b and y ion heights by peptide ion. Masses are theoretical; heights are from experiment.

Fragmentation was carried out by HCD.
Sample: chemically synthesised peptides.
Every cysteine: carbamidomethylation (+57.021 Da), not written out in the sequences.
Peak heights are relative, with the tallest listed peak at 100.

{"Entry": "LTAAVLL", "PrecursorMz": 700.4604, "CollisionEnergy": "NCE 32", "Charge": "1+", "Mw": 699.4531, "ions": [
  {"moz": 569.366, "abundance": 8.0, "label": "b6+"},
  {"moz": 456.282, "abundance": 42.0, "label": "b5+"},
  {"moz": 357.213, "abundance": 100.0, "label": "b4+"},
  {"moz": 286.176, "abundance": 70.0, "label": "b3+"},
  {"moz": 245.186, "abundance": 14.0, "label": "y2+"},
  {"moz": 215.139, "abundance": 32.0, "label": "b2+"}
]}

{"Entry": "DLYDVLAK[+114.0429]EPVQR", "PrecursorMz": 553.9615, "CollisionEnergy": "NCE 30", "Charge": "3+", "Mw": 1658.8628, "ions": [
  {"moz": 1153.669, "abundance": 2.0, "label": "y9+"},
  {"moz": 1054.600, "abundance": 16.0, "label": "y8+"},
  {"moz": 941.516, "abundance": 44.0, "label": "y7+"},
  {"moz": 870.479, "abundance": 35.0, "label": "y6+"},
  {"moz": 790.398, "abundance": 2.0, "label": "b7+"},
  {"moz": 716.383, "abundance": 28.0, "label": "y11++"},
  {"moz": 634.852, "abundance": 9.0, "label": "y10++"},
  {"moz": 628.341, "abundance": 51.0, "label": "y5+"},
  {"moz": 606.277, "abundance": 5.0, "label": "b5+"},
  {"moz": 577.338, "abundance": 12.0, "label": "y9++"},
  {"moz": 527.804, "abundance": 26.0, "label": "y8++"},
  {"moz": 507.209, "abundance": 11.0, "label": "b4+"},
  {"moz": 499.299, "abundance": 100.0, "label": "y4+"},
  {"moz": 471.262, "abundance": 23.0, "label": "y7++"},
  {"moz": 435.743, "abundance": 17.0, "label": "y6++"},
  {"moz": 402.246, "abundance": 5.0, "label": "y3+"},
  {"moz": 392.182, "abundance": 5.0, "label": "b3+"},
  {"moz": 303.178, "abundance": 12.0, "label": "y2+"},
  {"moz": 250.153, "abundance": 12.0, "label": "y4++"},
  {"moz": 229.118, "abundance": 31.0, "label": "b2+"},
  {"moz": 175.119, "abundance": 14.0, "label": "y1+"}
]}

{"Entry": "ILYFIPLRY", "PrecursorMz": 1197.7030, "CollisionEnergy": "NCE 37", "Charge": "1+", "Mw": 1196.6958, "ions": [
  {"moz": 1016.629, "abundance": 4.0, "label": "b8+"},
  {"moz": 971.535, "abundance": 3.0, "label": "y7+"},
  {"moz": 808.472, "abundance": 5.0, "label": "y6+"},
  {"moz": 661.403, "abundance": 6.0, "label": "y5+"},
  {"moz": 650.391, "abundance": 3.0, "label": "b5+"},
  {"moz": 548.319, "abundance": 28.0, "label": "y4+"},
  {"moz": 537.307, "abundance": 24.0, "label": "b4+"},
  {"moz": 390.239, "abundance": 98.0, "label": "b3+"},
  {"moz": 338.182, "abundance": 6.0, "label": "y2+"},
  {"moz": 227.175, "abundance": 100.0, "label": "b2+"}
]}

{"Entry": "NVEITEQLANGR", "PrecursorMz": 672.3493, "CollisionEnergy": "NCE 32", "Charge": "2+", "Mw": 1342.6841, "ions": [
  {"moz": 1130.580, "abundance": 89.0, "label": "y10+"},
  {"moz": 1112.558, "abundance": 10.0, "label": "b10+"},
  {"moz": 1001.537, "abundance": 62.0, "label": "y9+"},
  {"moz": 888.453, "abundance": 100.0, "label": "y8+"},
  {"moz": 787.406, "abundance": 31.0, "label": "y7+"},
  {"moz": 658.363, "abundance": 30.0, "label": "y6+"},
  {"moz": 557.293, "abundance": 3.0, "label": "b5+"},
  {"moz": 530.305, "abundance": 21.0, "label": "y5+"},
  {"moz": 456.245, "abundance": 6.0, "label": "b4+"},
  {"moz": 417.220, "abundance": 29.0, "label": "y4+"},
  {"moz": 346.183, "abundance": 15.0, "label": "y3+"},
  {"moz": 343.161, "abundance": 58.0, "label": "b3+"},
  {"moz": 232.140, "abundance": 8.0, "label": "y2+"},
  {"moz": 214.119, "abundance": 73.0, "label": "b2+"},
  {"moz": 175.119, "abundance": 8.0, "label": "y1+"}
]}

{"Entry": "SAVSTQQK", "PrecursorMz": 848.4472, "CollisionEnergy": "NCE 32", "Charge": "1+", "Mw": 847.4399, "ions": [
  {"moz": 702.342, "abundance": 15.0, "label": "b7+"},
  {"moz": 690.378, "abundance": 40.0, "label": "y6+"},
  {"moz": 591.310, "abundance": 100.0, "label": "y5+"},
  {"moz": 574.283, "abundance": 31.0, "label": "b6+"},
  {"moz": 504.278, "abundance": 66.0, "label": "y4+"},
  {"moz": 446.225, "abundance": 13.0, "label": "b5+"},
  {"moz": 403.230, "abundance": 34.0, "label": "y3+"},
  {"moz": 345.177, "abundance": 25.0, "label": "b4+"},
  {"moz": 275.171, "abundance": 36.0, "label": "y2+"},
  {"moz": 258.145, "abundance": 90.0, "label": "b3+"},
  {"moz": 159.076, "abundance": 17.0, "label": "b2+"},
  {"moz": 147.113, "abundance": 8.0, "label": "y1+"}
]}

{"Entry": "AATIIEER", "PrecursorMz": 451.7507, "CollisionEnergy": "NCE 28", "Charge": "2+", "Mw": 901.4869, "ions": [
  {"moz": 831.457, "abundance": 2.0, "label": "y7+"},
  {"moz": 760.420, "abundance": 27.0, "label": "y6+"},
  {"moz": 659.372, "abundance": 28.0, "label": "y5+"},
  {"moz": 546.288, "abundance": 100.0, "label": "y4+"},
  {"moz": 433.204, "abundance": 27.0, "label": "y3+"},
  {"moz": 380.714, "abundance": 3.0, "label": "y6++"},
  {"moz": 357.213, "abundance": 3.0, "label": "b4+"},
  {"moz": 330.190, "abundance": 5.0, "label": "y5++"},
  {"moz": 304.162, "abundance": 18.0, "label": "y2+"},
  {"moz": 273.648, "abundance": 2.0, "label": "y4++"},
  {"moz": 244.129, "abundance": 18.0, "label": "b3+"},
  {"moz": 175.119, "abundance": 6.0, "label": "y1+"},
  {"moz": 143.081, "abundance": 18.0, "label": "b2+"}
]}

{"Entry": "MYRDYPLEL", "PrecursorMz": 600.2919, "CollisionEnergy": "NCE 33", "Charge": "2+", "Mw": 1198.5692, "ions": [
  {"moz": 1068.482, "abundance": 54.3, "label": "b8+"},
  {"moz": 939.439, "abundance": 96.7, "label": "b7+"},
  {"moz": 826.355, "abundance": 13.0, "label": "b6+"},
  {"moz": 729.302, "abundance": 100.0, "label": "b5+"},
  {"moz": 566.239, "abundance": 40.2, "label": "b4+"},
  {"moz": 471.281, "abundance": 6.5, "label": "y4+"},
  {"moz": 470.223, "abundance": 3.3, "label": "b7++"},
  {"moz": 451.212, "abundance": 4.3, "label": "b3+"},
  {"moz": 413.681, "abundance": 50.0, "label": "b6++"},
  {"moz": 365.155, "abundance": 6.5, "label": "b5++"},
  {"moz": 295.111, "abundance": 2.2, "label": "b2+"},
  {"moz": 261.145, "abundance": 7.6, "label": "y2+"},
  {"moz": 132.102, "abundance": 45.7, "label": "y1+"}
]}

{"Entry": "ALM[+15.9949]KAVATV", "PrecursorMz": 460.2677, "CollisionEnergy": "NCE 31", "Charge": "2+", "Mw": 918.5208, "ions": [
  {"moz": 802.449, "abundance": 14.0, "label": "b8+"},
  {"moz": 735.407, "abundance": 27.0, "label": "y7+"},
  {"moz": 701.401, "abundance": 38.0, "label": "b7+"},
  {"moz": 630.364, "abundance": 38.0, "label": "b6+"},
  {"moz": 588.372, "abundance": 9.0, "label": "y6+"},
  {"moz": 531.296, "abundance": 38.0, "label": "b5+"},
  {"moz": 460.259, "abundance": 40.0, "label": "b4+"},
  {"moz": 424.749, "abundance": 5.0, "label": "y8++"},
  {"moz": 401.728, "abundance": 4.0, "label": "b8++"},
  {"moz": 332.164, "abundance": 23.0, "label": "b3+"},
  {"moz": 266.152, "abundance": 3.0, "label": "b5++"},
  {"moz": 219.134, "abundance": 100.0, "label": "y2+"},
  {"moz": 185.128, "abundance": 42.0, "label": "b2+"},
  {"moz": 118.086, "abundance": 80.0, "label": "y1+"}
]}

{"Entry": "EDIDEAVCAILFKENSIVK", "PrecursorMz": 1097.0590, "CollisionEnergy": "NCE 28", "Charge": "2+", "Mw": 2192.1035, "ions": [
  {"moz": 1591.888, "abundance": 17.0, "label": "y14+"},
  {"moz": 1520.850, "abundance": 38.0, "label": "y13+"},
  {"moz": 1421.782, "abundance": 100.0, "label": "y12+"},
  {"moz": 1261.751, "abundance": 39.0, "label": "y11+"},
  {"moz": 1190.714, "abundance": 22.0, "label": "y10+"},
  {"moz": 1077.630, "abundance": 75.0, "label": "y9+"},
  {"moz": 1003.404, "abundance": 23.0, "label": "b9+"},
  {"moz": 975.024, "abundance": 48.0, "label": "y17++"},
  {"moz": 964.546, "abundance": 51.0, "label": "y8+"},
  {"moz": 918.482, "abundance": 36.0, "label": "y16++"},
  {"moz": 917.930, "abundance": 20.0, "label": "b16++"},
  {"moz": 860.969, "abundance": 25.0, "label": "y15++"},
  {"moz": 817.478, "abundance": 34.0, "label": "y7+"},
  {"moz": 796.447, "abundance": 16.0, "label": "y14++"},
  {"moz": 772.336, "abundance": 27.0, "label": "b7+"},
  {"moz": 760.929, "abundance": 16.0, "label": "y13++"},
  {"moz": 689.383, "abundance": 17.0, "label": "y6+"},
  {"moz": 673.268, "abundance": 50.0, "label": "b6+"},
  {"moz": 602.230, "abundance": 25.0, "label": "b5+"},
  {"moz": 446.297, "abundance": 14.0, "label": "y4+"},
  {"moz": 246.181, "abundance": 32.0, "label": "y2+"},
  {"moz": 245.077, "abundance": 20.0, "label": "b2+"},
  {"moz": 147.113, "abundance": 17.0, "label": "y1+"}
]}

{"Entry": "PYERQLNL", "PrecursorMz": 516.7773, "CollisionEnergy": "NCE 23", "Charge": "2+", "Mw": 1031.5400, "ions": [
  {"moz": 935.495, "abundance": 36.0, "label": "y7+"},
  {"moz": 901.453, "abundance": 18.0, "label": "b7+"},
  {"moz": 787.410, "abundance": 42.0, "label": "b6+"},
  {"moz": 772.431, "abundance": 49.0, "label": "y6+"},
  {"moz": 674.326, "abundance": 8.0, "label": "b5+"},
  {"moz": 643.389, "abundance": 8.0, "label": "y5+"},
  {"moz": 546.267, "abundance": 4.0, "label": "b4+"},
  {"moz": 451.230, "abundance": 100.0, "label": "b7++"},
  {"moz": 394.208, "abundance": 15.0, "label": "b6++"},
  {"moz": 390.166, "abundance": 7.0, "label": "b3+"},
  {"moz": 359.229, "abundance": 2.0, "label": "y3+"},
  {"moz": 337.666, "abundance": 2.0, "label": "b5++"},
  {"moz": 261.123, "abundance": 18.0, "label": "b2+"},
  {"moz": 246.145, "abundance": 27.0, "label": "y2+"},
  {"moz": 132.102, "abundance": 12.0, "label": "y1+"}
]}